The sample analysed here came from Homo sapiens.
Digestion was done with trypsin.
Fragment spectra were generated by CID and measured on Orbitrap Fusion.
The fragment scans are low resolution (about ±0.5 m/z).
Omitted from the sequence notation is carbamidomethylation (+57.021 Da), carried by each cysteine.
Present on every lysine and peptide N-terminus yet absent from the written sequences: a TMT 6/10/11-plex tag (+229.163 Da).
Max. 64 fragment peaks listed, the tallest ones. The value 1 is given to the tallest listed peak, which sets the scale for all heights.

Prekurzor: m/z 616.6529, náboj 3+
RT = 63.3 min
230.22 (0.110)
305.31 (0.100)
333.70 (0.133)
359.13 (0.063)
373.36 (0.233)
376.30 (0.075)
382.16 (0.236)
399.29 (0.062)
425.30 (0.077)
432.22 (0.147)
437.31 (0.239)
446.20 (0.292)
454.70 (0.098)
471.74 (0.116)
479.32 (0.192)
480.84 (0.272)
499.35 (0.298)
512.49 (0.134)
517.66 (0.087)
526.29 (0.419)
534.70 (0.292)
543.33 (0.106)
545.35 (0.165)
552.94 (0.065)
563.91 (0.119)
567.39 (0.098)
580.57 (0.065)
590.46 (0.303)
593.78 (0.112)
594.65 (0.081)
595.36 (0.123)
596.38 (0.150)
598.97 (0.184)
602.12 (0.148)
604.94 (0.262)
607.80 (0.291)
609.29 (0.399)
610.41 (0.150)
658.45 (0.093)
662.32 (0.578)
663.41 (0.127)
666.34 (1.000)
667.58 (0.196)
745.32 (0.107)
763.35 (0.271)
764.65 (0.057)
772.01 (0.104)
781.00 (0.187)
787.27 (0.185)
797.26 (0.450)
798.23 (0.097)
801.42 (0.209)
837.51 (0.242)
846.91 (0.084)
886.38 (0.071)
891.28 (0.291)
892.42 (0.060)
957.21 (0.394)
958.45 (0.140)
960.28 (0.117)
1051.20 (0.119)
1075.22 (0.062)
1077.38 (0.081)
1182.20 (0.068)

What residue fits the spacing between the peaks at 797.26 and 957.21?
The spacing of 159.95 matches cysteine (C) with carbamidomethylation, whose residue mass is 160.03.

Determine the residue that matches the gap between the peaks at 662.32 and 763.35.
The step is 101.03; threonine (T) has residue mass 101.05 and matches it.

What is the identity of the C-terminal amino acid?
Arginine, i.e. R.

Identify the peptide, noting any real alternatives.
VGLYTQCMGPSHLR
Conf.: 0.99
Not ruled out: none

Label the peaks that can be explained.
666.34 y6, 662.32 b4, 797.26 y7, 526.29 b7^2, 609.29 y5, 957.21 y8, 499.35 b3, 891.28 b6, 763.35 b5, 837.51 b13^2, 479.32 y8^2, 781.00 b12^2, 610.41 y5 iso1, 333.70 y6^2, 663.41 b4 iso1, 593.78 y10^2, 745.32 b5-18, 543.33 y9^2, 772.01 b12-18^2, 305.31 y5^2, 798.23 y7 iso1, 425.30 y3, 399.29 y7^2, 892.42 b6 iso1

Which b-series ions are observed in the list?
b3, b4, b5, b6, b7, b12 and b13.